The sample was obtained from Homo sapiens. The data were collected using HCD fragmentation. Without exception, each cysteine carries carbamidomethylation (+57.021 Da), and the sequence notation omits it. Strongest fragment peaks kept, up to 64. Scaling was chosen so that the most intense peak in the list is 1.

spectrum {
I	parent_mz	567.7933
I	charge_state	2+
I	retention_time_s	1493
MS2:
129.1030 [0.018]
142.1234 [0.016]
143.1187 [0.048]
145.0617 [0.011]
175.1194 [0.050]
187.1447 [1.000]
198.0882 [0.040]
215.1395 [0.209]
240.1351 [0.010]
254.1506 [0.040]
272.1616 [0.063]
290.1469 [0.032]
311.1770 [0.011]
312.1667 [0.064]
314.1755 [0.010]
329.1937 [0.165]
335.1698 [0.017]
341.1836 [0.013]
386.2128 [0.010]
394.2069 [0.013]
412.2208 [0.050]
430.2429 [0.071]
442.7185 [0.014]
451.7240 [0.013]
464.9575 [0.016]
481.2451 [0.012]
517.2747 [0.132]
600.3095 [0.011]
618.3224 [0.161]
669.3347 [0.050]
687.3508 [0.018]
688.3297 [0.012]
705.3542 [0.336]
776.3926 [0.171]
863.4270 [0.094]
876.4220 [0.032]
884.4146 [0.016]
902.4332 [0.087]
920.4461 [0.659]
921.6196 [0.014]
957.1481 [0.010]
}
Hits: {"TLGSASTSTPGR": "99%"}
Mods: none | Calculated monoisotopic mass: 1133.5677 Da | Explained intensity: 81% | From protein: Sororin (CDCA5, Q96FF9) | Organism: Homo sapiens | Observed mass: 1133.572 Da
Assigned peaks: 187.1447: a2; 920.4461: y10; 215.1395: b2; 776.3926: y8; 329.1937: y3; 618.3224: y6; 517.2747: y5; 863.4270: y9; 902.4332: y10-H2O; 430.2429: y4; 312.1667: y3-NH3; 272.1616: b3; 175.1194: y1; 412.2208: b5-H2O; 254.1506: b3-H2O; 687.3508: y7-H2O; 451.7240: y10-H2O++; 341.1836: b4-H2O; 688.3297: y7-NH3; 145.0617: internal-GS